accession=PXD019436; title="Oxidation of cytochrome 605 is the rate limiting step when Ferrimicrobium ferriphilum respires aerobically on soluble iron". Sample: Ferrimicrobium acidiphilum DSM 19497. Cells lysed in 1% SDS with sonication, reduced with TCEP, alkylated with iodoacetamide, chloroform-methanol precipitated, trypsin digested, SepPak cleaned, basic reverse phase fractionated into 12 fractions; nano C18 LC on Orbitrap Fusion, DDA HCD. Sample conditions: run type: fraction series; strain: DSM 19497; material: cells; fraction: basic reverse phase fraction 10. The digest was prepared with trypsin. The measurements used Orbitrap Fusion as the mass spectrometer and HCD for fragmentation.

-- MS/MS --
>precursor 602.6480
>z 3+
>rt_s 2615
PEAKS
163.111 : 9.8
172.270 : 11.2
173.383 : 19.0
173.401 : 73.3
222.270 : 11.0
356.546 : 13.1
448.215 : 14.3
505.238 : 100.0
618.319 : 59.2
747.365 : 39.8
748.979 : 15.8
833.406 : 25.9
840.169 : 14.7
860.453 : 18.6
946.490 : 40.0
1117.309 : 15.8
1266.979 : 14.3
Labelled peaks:
y5+	505.24
y6+	618.32
b9+	946.49
y7+	747.37
b8+	833.41
y8+	860.45
y4+	448.22
Proposed peptide: IGAEIEGYLLELGTDGR, 90%
Formula: C79H128N20O28
Intensity explained: 60%
Source protein: DNA integrity scanning protein DisA (disA, A0A0D8FUP1)
Neutral mass: 1804.922 Da
Stretches of unproven order: I1-Y8, T14-R17